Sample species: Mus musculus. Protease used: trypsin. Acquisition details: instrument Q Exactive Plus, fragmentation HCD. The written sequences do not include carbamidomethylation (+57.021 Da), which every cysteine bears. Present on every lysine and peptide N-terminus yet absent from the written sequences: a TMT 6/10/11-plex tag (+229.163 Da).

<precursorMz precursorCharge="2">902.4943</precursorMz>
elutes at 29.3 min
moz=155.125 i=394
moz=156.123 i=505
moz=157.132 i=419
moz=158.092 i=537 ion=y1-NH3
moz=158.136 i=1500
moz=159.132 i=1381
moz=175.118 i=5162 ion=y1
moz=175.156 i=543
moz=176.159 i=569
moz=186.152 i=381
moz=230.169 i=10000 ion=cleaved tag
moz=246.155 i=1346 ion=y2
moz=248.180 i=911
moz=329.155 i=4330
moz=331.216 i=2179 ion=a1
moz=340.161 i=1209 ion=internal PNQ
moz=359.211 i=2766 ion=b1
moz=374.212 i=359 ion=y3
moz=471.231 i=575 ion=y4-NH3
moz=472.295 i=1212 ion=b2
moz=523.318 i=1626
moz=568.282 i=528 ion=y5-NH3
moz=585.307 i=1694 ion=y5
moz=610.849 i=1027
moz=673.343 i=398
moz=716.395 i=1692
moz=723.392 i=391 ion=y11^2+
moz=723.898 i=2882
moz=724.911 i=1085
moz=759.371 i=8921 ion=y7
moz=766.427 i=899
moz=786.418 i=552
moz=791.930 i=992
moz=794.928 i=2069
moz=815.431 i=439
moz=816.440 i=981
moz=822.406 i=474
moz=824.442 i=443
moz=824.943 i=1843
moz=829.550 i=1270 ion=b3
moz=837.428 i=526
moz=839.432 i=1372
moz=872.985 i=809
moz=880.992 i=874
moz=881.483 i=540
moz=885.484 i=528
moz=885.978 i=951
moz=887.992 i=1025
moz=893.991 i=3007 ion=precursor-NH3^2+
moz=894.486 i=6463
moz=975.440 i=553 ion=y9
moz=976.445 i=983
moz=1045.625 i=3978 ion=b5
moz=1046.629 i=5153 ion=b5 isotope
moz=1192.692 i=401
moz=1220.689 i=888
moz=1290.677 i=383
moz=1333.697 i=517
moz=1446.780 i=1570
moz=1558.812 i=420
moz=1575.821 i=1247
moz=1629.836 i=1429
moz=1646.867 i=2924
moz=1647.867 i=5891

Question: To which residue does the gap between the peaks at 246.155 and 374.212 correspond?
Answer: A gap of 128.057 fits glutamine (Q), residue mass 128.059.

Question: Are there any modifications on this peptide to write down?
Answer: No.

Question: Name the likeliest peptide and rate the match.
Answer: ELKTDSSPNQAR
Estimated probability: 0.99
Other contenders: none in contention

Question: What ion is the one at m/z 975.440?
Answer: m/z 975.440, ion y9, the last 9 residues (TDSSPNQAR), charge 1+.

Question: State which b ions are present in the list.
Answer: b1, b2, b3 and b5.

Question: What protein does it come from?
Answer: Polypyrimidine tract-binding protein 1 (Ptbp1, P17225), residues 134 to 145.

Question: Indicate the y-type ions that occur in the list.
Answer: y1, y2, y3, y5, y7, y9 and y11.